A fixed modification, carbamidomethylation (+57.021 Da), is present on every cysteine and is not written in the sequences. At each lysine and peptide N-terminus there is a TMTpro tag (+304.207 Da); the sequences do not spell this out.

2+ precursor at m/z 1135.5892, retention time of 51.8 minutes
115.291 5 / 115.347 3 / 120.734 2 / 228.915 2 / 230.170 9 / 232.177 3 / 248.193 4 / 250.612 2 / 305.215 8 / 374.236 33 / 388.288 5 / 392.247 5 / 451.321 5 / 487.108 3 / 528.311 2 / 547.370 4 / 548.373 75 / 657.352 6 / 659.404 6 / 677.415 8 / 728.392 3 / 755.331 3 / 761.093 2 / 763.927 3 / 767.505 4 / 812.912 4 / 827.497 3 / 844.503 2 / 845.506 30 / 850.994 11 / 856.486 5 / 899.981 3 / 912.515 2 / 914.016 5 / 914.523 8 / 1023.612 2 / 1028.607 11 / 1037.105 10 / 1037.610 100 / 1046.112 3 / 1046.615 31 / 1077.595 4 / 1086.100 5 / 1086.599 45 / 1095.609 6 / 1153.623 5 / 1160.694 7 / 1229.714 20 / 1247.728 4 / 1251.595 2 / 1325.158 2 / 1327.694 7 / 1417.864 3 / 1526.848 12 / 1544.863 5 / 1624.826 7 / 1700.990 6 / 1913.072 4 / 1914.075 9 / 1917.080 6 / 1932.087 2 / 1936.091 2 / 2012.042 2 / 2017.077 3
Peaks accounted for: 451.321 -> y1; 548.373 -> y2; 677.415 -> y3; 845.506 -> y5; 899.981 -> y11 2+; 755.331 -> b4; 659.404 -> y3-H2O; 827.497 -> y5-H2O; 914.523 -> y6-H3PO4; 1417.864 -> y8-H3PO4; 1700.990 -> y11-H3PO4; 850.994 -> y11-H3PO4 2+; 528.311 -> b3-H3PO4; 657.352 -> b4-H3PO4; 728.392 -> b5-H3PO4; 1160.694 -> b6-H3PO4; 1327.694 -> b7-H3PO4; 1624.826 -> b10-H3PO4; 812.912 -> b10-H3PO4 2+; 1086.599 -> precursor-H3PO4 2+; 305.215 -> tag ion
Peptide call: S[Phospho]PGEAKS[Phospho]PAEPK (prob. 99%)
Modified residues: phosphorylation on S1 and phosphorylation on S7
Chemical formula: C75[13C]21H161N17[15N]6O34P2
Monoisotopic mass: 2269.1578 Da
Share of listed intensity explained: 42%
Bond coverage: 6 of 11
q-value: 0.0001
Source protein: Neurofilament heavy polypeptide (Nefh, P19246)
Species: Mus musculus
Observed mass: 2269.164 Da

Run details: Source species: Mus musculus. The sample: material: whole brain; time: postnatal day 21; extract: phosphopeptide immunoaffinity enrichment. Digested with trypsin. Instrument used: Orbitrap Fusion. Fragmentation used: HCD.